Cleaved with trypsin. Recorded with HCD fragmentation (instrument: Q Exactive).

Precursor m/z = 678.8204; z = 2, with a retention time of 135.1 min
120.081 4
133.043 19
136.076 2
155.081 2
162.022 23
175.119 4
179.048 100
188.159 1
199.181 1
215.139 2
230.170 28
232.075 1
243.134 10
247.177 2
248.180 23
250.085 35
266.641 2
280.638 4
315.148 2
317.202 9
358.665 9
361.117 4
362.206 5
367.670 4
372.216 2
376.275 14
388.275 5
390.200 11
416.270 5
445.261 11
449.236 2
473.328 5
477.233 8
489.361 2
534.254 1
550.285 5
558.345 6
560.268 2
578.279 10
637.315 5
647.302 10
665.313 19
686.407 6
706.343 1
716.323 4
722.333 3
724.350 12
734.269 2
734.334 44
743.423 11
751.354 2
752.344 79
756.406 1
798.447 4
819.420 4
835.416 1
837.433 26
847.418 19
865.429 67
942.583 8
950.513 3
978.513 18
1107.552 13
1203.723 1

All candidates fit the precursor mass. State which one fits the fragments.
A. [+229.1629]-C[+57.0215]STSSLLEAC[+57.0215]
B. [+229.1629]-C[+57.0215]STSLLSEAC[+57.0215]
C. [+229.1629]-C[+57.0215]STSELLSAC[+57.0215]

[+229.1629]-C[+57.0215]STSSLLEAC[+57.0215], option A.

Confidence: confident
Fragment ions: 133.043 [immonium C(cam)]; 179.048 [y1]; 215.139 [internal LE-28]; 230.170 [cleaved tag]; 232.075 [y2-18]; 243.134 [internal LE]; 250.085 [y2]; 361.117 [y3-18]; 362.206 [a1]; 390.200 [b1]; 449.236 [a2]; 477.233 [b2]; 550.285 [a3]; 560.268 [b3-18]; 578.279 [b3]; 637.315 [a4]; 647.302 [b4-18]; 665.313 [b4]; 724.350 [a5]; 734.334 [b5-18]; 752.344 [b5]; 837.433 [a6]; 847.418 [b6-18]; 865.429 [b6]; 950.513 [a7]; 978.513 [b7]; 1107.552 [b8]